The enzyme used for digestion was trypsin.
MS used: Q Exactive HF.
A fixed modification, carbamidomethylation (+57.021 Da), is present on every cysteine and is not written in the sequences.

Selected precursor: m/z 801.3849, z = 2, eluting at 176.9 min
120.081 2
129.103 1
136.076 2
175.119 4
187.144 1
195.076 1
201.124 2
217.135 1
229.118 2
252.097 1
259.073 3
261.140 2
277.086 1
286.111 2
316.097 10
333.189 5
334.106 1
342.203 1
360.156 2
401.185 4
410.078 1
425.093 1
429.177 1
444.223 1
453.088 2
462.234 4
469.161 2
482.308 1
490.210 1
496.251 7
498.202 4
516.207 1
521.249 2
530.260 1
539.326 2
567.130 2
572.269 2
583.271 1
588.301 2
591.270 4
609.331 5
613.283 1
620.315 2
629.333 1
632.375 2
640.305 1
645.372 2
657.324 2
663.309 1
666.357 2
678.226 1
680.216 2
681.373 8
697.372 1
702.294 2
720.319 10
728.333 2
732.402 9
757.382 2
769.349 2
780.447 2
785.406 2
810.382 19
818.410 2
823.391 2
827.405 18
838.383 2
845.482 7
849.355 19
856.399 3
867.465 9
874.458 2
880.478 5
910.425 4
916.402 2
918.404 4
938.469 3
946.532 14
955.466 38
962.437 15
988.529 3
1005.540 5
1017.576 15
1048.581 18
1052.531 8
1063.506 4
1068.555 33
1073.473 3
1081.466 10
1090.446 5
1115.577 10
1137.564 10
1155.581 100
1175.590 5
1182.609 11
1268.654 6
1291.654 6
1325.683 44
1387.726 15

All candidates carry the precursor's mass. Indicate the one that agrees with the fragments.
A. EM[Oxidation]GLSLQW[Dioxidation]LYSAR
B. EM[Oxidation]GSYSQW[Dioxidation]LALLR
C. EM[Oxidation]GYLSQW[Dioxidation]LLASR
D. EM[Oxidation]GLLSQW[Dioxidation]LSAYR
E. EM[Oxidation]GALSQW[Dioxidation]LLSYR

The answer is A.

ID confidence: 0.90
Peaks accounted for:
y9: 1155.581
y11: 1325.683
y7: 955.466
y8: 1068.555
y6-NH3: 810.382
y6: 827.405
y9-H2O: 1137.564
b3-H2O: 316.097
y4: 496.251
y10: 1268.654
y3: 333.189
y5: 609.331
y1: 175.119
b2-H2O: 259.073
internal LS: 201.124
imm Y: 136.076
b5-H2O: 516.207
b3: 334.106
b4-H2O: 429.177
b2: 277.086